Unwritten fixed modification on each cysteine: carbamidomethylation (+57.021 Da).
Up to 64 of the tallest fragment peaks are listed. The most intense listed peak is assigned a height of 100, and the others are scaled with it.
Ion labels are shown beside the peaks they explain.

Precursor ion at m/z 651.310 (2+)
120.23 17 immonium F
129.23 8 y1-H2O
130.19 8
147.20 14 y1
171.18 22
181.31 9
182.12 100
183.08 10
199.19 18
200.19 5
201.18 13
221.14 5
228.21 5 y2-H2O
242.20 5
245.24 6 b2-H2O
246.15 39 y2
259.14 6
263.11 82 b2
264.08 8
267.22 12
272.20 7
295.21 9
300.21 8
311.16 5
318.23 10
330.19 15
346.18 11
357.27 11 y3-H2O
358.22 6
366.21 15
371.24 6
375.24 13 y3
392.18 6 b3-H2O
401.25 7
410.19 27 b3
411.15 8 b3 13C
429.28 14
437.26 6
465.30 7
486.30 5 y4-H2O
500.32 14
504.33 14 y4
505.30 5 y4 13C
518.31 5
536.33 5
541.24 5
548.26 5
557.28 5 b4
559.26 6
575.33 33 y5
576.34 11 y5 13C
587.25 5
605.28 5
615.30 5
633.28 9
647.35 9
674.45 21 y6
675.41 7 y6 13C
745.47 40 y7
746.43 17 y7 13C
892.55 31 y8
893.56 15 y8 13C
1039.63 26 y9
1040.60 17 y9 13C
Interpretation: DM(ox)FFAVAEEVK - confident
PTMs: oxidation on M2
Bond coverage: 9 of 10
Protein: Acetyl-CoA carboxylase, putative (Tb08.10K10.720, Q57YR7)
Position in protein: 239-249
Species: Trypanosoma brucei
Precursor neutral mass: 1300.605 Da
Residues the ladder does not order: D1-M2

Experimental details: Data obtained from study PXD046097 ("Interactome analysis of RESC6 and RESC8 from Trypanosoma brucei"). The sample is from Trypanosoma brucei. Biotin labelling (100 µM, 20 min), mitochondrial isolation, streptavidin bead pulldown, SDS-aided on-bead precipitation and trypsin digestion; nano-LC on a 65 cm CSH C18 column, Orbitrap Fusion Lumos, DDA with HCD and ion trap MS2. Recorded for this sample: strain: procyclic form 29-13; material: mitochondrial extract; extract: streptavidin pulldown of biotinylated proteins; genotype: RESC8-TurboID, RESC14 RNAi. Protease for the digest: trypsin. How were the spectra acquired? On Orbitrap Fusion Lumos, using HCD. Fragment tolerance: 0.5 m/z.